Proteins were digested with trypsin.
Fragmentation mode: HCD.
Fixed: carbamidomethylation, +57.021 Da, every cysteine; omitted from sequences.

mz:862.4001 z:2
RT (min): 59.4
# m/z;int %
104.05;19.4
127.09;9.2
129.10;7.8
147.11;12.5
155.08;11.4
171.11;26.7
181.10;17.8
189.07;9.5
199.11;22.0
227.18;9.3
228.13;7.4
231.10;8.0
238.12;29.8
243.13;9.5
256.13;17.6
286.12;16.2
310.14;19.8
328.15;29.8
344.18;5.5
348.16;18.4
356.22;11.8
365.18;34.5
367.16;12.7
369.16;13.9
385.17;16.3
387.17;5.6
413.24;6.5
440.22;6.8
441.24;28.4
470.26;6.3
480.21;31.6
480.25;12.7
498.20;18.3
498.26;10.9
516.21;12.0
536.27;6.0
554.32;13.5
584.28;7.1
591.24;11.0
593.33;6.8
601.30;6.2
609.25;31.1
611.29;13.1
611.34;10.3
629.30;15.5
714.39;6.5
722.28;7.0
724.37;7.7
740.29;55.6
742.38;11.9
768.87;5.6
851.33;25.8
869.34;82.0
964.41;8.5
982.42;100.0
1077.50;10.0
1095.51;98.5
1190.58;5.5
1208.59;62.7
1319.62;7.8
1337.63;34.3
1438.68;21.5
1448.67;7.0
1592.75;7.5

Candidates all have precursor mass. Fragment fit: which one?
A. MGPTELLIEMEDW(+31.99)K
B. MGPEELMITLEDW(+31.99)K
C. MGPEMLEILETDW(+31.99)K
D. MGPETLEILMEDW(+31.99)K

(A)
Series b and y, matched ions: 18 for A, 8 for B, 7 for C and 13 for D.

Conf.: 90%
Identified fragments: y7 (982.42); y8 (1095.51); y6 (869.34); y9 (1208.59); y5 (740.29); y2 (365.18); y10 (1337.63); y3 (480.21); y4 (609.25); PTE internal (328.15); GPT-H2O internal (238.12); PTEL internal (441.24); PT-CO internal (171.11); y6-H2O (851.33); PT internal (199.11); y11 (1438.68); PTE-H2O internal (310.14); immonium M (104.05); y2-NH3 (348.16); b5-H2O (498.20); PT-H2O internal (181.10); GPT internal (256.13); GPTE internal (385.17); b3 (286.12); b6 (629.30); b4-H2O (369.16); PTELL internal (554.32); b6-H2O (611.29); y1 (147.11); b5 (516.21); b7 (742.38); ELL internal (356.22); GP internal (155.08); y4-H2O (591.24); y8-H2O (1077.50); EL internal (243.13); b2 (189.07); LL internal (227.18); GP-CO internal (127.09); y7-H2O (964.41); TE internal (231.10); y1-H2O (129.10); y10-H2O (1319.62); b7-H2O (724.37); y13 (1592.75); y5-H2O (722.28); a7 (714.39); a6 (601.30); b4 (387.17); y9-H2O (1190.58); TEL internal (344.18)